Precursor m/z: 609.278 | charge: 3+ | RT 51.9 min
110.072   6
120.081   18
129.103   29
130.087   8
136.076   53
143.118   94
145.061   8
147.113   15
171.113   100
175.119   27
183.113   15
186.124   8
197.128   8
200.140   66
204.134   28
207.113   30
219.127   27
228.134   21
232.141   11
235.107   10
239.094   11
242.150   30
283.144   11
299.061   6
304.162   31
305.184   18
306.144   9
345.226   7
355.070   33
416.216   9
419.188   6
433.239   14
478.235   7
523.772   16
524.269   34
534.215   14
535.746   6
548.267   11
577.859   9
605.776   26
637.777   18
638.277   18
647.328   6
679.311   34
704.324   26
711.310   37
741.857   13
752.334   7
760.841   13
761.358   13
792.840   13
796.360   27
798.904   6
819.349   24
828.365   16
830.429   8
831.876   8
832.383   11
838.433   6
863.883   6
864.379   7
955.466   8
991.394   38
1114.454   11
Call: VAAYFGM[Oxidation]DH[Carbamidomethyl]NVDQTGK
Match confidence: favoured, 70%
Lower-ranked matches: n/a
Labelled peaks: 171.11: b2+, 143.12: a2+, 136.08: imm(Y), 711.31: y12++, 679.31: y12-CH4SO++, 242.15: b3+, 207.11: int. AY-CO, 129.10: y1-H2O+, 204.13: y2+, 796.36: y14-CH4SO++, 605.78: y11-CH4SO++, 819.35: y14-H2O++, 120.08: imm(F), 638.28: y11++ isotope, 305.18: y3+, 637.78: y11++, 828.37: y14++, 147.11: y1+, 433.24: y4+, 760.84: y13-CH4SO++, 792.84: y13++, 548.27: y5+, 832.38: y15-CH4SO++ isotope, 235.11: int. AY, 416.22: y4-NH3+, 306.14: int. AAY, 130.09: y1-NH3+, 955.47: y8+, 186.12: y2-H2O+, 831.88: y15-CH4SO++, 478.24: y8++, 864.38: y15++ isotope, 647.33: y6+, 535.75: y9++, 110.07: imm(H), 863.88: y15++

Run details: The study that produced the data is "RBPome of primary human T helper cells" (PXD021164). The sample comes from Homo sapiens. Sample details: material: CD4+ T helper cells (TH0 culture); treatment: UV crosslinking; extract: oligo-dT RNA interactome capture eluate, RNase treated. Protein cleavage by trypsin. The instrument was Q Exactive HF, and the fragmentation method was HCD.